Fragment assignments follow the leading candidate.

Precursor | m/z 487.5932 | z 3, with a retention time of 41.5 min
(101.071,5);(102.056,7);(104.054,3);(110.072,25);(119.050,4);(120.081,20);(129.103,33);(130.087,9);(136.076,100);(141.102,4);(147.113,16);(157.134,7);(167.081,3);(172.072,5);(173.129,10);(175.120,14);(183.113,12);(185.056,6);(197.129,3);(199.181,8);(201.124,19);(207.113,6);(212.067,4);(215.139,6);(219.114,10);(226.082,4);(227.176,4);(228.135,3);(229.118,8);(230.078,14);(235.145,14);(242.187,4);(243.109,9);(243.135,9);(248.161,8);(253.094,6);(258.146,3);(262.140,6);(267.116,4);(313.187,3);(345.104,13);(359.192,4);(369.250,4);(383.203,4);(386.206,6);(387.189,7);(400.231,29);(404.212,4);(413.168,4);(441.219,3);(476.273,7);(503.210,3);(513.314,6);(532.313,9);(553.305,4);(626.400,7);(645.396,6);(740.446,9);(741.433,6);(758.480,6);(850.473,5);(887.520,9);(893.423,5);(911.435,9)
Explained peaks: 147.113 (y1 +K) | 248.161 (y2 +T) | 476.273 (y4 +VE) | 172.072 (b2 +NG) | 243.109 (b3 +A) | 129.103 (y1-H2O) | 130.087 (y1-NH3) | 359.192 (y3-H2O) | 226.082 (b3-NH3) | 102.056 (immonium E)
Candidates:
#1 NGAIADVGSTVVETK: 90%
Monoisotopic mass: 1459.7518 Da | Share of listed intensity explained: 17% | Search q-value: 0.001 | Source protein: Uncharacterized protein (HMPREF9195_01374, A0AA87TEP2) | Location: 311-325 | Measured neutral mass: 1459.758 Da | Residues whose order the peaks leave open: N1-G2, I4-V11, V12-E13

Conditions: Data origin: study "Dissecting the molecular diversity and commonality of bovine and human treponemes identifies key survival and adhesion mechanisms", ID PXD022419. Sample details: organism: Treponema sp. T19; material: cell pellet. The protease here was trypsin. Instrument of acquisition: Q Exactive.